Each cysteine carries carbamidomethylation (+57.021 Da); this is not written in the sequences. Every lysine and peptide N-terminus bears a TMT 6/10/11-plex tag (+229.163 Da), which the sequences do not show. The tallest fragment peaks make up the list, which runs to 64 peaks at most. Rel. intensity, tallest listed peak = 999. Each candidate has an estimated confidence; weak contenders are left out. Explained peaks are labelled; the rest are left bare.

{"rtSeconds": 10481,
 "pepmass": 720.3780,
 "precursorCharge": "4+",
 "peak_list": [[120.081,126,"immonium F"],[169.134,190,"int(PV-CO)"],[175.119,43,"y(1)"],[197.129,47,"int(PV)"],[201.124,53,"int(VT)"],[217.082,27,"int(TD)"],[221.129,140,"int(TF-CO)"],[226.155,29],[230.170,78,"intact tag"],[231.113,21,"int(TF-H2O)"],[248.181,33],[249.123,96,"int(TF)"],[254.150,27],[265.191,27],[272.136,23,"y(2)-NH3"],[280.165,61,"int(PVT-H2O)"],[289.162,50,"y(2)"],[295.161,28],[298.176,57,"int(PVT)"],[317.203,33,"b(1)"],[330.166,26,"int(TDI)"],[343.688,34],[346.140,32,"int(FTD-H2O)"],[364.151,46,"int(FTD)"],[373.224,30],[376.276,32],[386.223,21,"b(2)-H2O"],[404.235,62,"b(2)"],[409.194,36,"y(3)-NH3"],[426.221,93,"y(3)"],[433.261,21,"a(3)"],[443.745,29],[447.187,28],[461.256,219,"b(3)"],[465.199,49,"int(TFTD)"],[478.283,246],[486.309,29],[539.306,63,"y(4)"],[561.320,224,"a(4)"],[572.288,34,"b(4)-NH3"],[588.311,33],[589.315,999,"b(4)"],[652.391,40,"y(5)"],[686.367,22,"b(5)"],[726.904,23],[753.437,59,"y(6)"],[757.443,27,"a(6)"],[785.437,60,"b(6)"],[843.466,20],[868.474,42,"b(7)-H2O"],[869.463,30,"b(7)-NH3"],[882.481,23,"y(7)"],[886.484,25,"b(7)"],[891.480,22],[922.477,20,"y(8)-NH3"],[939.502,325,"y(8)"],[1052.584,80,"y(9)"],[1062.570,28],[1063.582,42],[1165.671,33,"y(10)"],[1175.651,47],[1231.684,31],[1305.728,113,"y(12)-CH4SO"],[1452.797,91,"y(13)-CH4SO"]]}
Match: SSGQPVTFTDIFGM(ox)LIGETLIHNR (confidence 99%)
Modified residues: oxidation on M14
Molecular formula: C125[13C]4H205N32[15N]O39S
Calculated mass: 2877.4898 Da
Cleavages seen: 17 of 23
Protein match: Cytosolic phospholipase A2 (PLA2G4A, P47712)
Residues: 284-307
Species: Homo sapiens
Order taken from the database: F8-M14

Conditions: The sample was sourced from Homo sapiens. Sample details: material: lung tissue; clinical group: never-smoker lung adenocarcinoma without EGFR or ALK alteration; extract: tryptic peptides, high-pH reversed-phase fraction, global proteome; fraction: 24. Protease for the digest: trypsin. MS/MS on Q Exactive, fragmentation by HCD.